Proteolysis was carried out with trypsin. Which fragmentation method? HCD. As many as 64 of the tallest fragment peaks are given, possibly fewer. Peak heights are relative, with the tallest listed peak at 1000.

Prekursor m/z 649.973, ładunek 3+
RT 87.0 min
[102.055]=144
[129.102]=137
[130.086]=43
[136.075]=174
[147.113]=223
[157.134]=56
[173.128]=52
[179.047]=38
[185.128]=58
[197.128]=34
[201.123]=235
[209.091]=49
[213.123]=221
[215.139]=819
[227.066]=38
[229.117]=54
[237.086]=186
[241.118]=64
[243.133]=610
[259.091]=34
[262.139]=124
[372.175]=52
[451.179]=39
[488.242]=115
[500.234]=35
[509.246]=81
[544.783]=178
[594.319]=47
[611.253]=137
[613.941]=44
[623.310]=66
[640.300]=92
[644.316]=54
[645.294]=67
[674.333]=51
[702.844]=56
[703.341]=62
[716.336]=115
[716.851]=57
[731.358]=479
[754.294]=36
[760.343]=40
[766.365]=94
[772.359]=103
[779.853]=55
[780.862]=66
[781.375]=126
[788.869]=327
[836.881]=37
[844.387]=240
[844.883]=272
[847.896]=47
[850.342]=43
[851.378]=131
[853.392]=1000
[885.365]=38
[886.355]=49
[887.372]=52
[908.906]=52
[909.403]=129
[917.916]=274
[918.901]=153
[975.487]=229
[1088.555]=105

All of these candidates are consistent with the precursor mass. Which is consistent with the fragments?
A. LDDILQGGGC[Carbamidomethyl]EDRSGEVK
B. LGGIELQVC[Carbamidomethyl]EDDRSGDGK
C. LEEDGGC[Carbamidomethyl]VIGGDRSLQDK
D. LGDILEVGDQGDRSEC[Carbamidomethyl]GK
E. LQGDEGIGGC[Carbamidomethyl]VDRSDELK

Best fit: C

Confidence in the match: almost certain
Peak labels: imm E at 102.055, y1-H2O at 129.102, y1-NH3 at 130.086, y1 at 147.113, internal SL-CO at 173.128, internal SL at 201.123, a2 at 215.139, b2 at 243.133, internal EE at 259.091, y2 at 262.139, b3 at 372.175, y9++ at 488.242, y10++ at 544.783, y11++ at 594.319, y12++ at 674.333, y13++ at 702.844, y13++ 13C at 703.341, y14++ at 731.358, b15++ at 779.853, y15++ at 788.869, y16-H2O++ at 844.387, y16-NH3++ at 844.883, y16++ at 853.392, y17-H2O++ at 908.906, y17-NH3++ at 909.403, y17++ at 917.916, y9 at 975.487, y10 at 1088.555